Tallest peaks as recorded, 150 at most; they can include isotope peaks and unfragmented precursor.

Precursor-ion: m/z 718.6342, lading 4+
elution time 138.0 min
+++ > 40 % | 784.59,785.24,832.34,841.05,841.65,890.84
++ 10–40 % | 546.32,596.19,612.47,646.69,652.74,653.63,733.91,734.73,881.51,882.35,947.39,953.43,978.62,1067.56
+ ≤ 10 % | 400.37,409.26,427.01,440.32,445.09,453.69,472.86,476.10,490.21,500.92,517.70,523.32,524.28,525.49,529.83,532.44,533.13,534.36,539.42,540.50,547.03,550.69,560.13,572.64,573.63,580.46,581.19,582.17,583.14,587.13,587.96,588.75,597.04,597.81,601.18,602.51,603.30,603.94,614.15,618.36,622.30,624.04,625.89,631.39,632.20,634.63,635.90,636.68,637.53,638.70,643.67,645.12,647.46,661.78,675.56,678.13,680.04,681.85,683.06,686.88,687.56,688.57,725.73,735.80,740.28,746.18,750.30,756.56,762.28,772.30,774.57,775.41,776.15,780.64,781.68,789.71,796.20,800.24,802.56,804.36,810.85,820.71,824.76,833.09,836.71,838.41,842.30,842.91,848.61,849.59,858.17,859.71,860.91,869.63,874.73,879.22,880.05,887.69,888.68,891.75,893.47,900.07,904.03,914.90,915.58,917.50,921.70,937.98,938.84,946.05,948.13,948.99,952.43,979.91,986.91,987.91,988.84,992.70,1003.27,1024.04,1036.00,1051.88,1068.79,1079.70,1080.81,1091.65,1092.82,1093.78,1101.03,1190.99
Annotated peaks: [(622.30, "y5"), (1067.56, "y10"), (612.47, "y11^2 +R"), (733.91, "y13^2 +GW"), (784.59, "y14^2 +T"), (841.05, "y15^2 +L"), (890.84, "y16^2 +V"), (947.39, "y17^2 +I"), (978.62, "b9"), (1091.65, "b10 +I"), (546.32, "b10^2"), (596.19, "b11^2 +V"), (652.74, "b12^2 +L"), (953.43, "y9-17"), (881.51, "y16-18^2")]
Top candidate: GFFKKGDVVIVLTGWRPGSGFTNTMR at M+1 (60%); else another sequence or form (40%)

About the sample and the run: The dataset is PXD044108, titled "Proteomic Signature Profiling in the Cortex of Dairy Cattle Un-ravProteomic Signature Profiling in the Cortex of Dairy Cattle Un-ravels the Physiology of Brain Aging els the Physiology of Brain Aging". This one is from Bos taurus. Conditions of this sample: material: brain cortex; health: healthy; treatment: adult (7-12 years). Proteins were digested with trypsin. Fragmentation was carried out by CID, with LTQ Orbitrap as the instrument. Expect fragment mass errors of up to 0.5 m/z.